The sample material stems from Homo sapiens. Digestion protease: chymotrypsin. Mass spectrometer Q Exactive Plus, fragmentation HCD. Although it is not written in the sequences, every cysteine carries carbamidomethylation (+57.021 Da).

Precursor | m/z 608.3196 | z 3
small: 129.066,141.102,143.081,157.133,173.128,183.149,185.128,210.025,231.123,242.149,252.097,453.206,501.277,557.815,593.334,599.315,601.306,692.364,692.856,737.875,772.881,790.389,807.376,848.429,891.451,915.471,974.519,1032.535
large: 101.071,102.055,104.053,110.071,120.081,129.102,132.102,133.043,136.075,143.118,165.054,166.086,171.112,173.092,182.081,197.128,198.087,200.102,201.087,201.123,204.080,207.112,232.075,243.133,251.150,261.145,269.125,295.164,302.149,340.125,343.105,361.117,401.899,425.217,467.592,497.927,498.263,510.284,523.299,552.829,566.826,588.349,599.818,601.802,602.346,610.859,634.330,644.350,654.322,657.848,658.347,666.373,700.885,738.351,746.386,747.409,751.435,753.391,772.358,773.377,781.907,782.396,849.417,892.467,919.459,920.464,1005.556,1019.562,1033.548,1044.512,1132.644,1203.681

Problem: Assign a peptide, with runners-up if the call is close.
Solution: ISKGHPLGATGLAQCAEL - 0.99

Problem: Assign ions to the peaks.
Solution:
101.07,imm Q
102.06,imm E
110.07,imm H
132.10,y_1+
133.04,imm C(cam)
173.13,a_2+
201.12,b_2+
242.15,internal LGA
243.13,y_2-H2O+
261.15,y_2+
343.11,internal CAE-H2O
361.12,internal CAE
501.28,b_11-H2O++
510.28,b_11++
523.30,b_5+
557.82,b_12-H2O++
566.83,b_12++
593.33,b_13-H2O++
602.35,b_13++
666.37,b_14++
737.88,b_15-NH3++
746.39,b_15++
781.91,b_16++
1019.56,b_11+
1132.64,b_12+
1203.68,b_13+

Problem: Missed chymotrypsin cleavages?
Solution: 2 missed: after L7 and L12.